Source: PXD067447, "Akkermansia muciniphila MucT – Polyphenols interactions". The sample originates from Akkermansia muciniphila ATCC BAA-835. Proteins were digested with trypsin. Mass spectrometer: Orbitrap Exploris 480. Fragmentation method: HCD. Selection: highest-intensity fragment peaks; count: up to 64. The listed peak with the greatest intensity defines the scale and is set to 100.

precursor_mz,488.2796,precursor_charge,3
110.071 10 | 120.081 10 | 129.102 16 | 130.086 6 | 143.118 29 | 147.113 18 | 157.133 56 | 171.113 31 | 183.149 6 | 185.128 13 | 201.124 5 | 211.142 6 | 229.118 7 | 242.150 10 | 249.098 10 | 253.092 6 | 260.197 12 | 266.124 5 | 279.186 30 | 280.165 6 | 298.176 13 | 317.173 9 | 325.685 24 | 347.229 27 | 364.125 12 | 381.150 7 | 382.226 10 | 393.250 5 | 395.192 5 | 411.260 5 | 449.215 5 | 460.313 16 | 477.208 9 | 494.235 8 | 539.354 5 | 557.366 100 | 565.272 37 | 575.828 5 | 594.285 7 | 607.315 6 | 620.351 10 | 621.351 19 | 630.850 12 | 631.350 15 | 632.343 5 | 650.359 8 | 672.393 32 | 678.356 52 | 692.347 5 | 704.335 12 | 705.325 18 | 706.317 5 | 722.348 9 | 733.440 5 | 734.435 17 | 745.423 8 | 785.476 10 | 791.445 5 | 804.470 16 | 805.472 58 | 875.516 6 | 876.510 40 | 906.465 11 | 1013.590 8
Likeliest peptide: AIQHDLLDPLSLK
P(correct): 99%
Modifications: none | Calculated monoisotopic mass: 1461.8191 Da | Precursor mass error: -1.5 ppm | Explained intensity: 59% | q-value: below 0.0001 | Protein's organism: Akkermansia muciniphila
Peak identities: 110.071 [imm. H], 129.102 [y1-H2O+], 130.086 [y1-NH3+], 147.113 [y1+], 157.133 [a2+], 183.149 [internal PL-CO], 185.128 [b2+], 201.124 [internal LS], 211.142 [internal PL], 229.118 [internal DL], 242.150 [internal IQ], 253.092 [internal HD], 260.197 [y2+], 266.124 [internal QH], 279.186 [y5++], 280.165 [internal PLS-H2O], 298.176 [internal PLS], 347.229 [y3+], 381.150 [internal QHD], 411.260 [internal PLSL], 460.313 [y4+], 494.235 [internal IQHD], 539.354 [y5-H2O+], 557.366 [y5+], 565.272 [b5+], 575.828 [y10++], 630.850 [y11-H2O++], 631.350 [y11-H2O++ 13C], 650.359 [a6+], 672.393 [y6+], 678.356 [b6+], 785.476 [y7+], 791.445 [b7+], 906.465 [b8+], 1013.590 [y9+]